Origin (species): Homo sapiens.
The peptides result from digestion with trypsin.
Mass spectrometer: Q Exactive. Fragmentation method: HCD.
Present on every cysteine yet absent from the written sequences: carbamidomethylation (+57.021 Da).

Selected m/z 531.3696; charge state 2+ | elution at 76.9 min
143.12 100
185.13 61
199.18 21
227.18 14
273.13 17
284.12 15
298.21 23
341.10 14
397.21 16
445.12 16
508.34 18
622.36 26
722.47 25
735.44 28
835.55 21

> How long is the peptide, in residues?
Peptide length = 9 residues.

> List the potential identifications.
  LLLTLPLLR(+10) (99%)

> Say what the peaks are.
185.13 = y1+ | 199.18 = a2+ | 227.18 = b2+ | 298.21 = y2+ | 508.34 = y4+ | 722.47 = y6+ | 835.55 = y7+

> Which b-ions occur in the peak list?
b2.

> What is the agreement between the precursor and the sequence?
Theoretical m/z = 531.3697, thus error = -0.1 ppm.

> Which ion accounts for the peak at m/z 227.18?
The m/z 227.18 peak is b2+, meaning the first 2 residues (LL), charge 1+.

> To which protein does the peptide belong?
Steroid hormone receptor ERR1 (ESRRA, P11474), residues 381 to 389 (shared; other genes: 1).